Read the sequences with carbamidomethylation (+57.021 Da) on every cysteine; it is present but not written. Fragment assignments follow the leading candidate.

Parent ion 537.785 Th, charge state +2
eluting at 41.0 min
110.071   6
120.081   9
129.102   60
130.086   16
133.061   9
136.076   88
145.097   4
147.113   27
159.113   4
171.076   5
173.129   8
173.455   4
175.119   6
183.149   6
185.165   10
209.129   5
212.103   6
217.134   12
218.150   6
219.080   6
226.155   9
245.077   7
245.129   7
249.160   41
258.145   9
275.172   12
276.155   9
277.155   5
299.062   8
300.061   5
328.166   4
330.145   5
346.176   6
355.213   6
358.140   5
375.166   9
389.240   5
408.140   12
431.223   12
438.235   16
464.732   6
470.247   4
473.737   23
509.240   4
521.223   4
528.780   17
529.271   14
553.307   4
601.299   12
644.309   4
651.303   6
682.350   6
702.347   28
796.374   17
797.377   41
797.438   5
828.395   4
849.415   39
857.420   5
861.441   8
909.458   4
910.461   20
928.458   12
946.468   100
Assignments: 147.113: y1+ +K, 218.150: y2+ +A, 275.172: y3+ +G, 438.235: y4+ +Y, 601.299: y5+ +Y, 702.347: y6+ +T, 849.415: y7+ +F, 946.468: y8+ +P, 473.737: y8++, 226.155: b2+ +KP, 857.420: b7+, 928.458: b8+ +A, 464.732: b8++, 129.102: y1-H2O+, 130.086: y1-NH3+, 258.145: y3-NH3+, 209.129: b2-NH3+, 355.213: b3-H2O+, 528.780: parent-H2O++, 529.271: parent-NH3++, 217.134: internal PF-CO, 245.129: internal PF, 328.166: internal PFT-H2O, 346.176: internal PFT, 509.240: internal PFTY, 120.081: imm(F), 136.076: imm(Y)
Possible identities:
* KPFTYYGAK (99%)
Backbone bonds with an ion: 8 of 8 | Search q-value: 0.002 | Specificity: one end was not made by the enzyme | Residues whose order the peaks leave open: none

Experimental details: The study covers Sulfurospirillum multivorans and Sulfurospirillum cavolei NBRC 109482. Recorded for this sample: material: cells; extract: crude extract, short SDS gel cleanup. Protein digestion was performed with trypsin. Fragmentation: HCD; instrument: Orbitrap Fusion.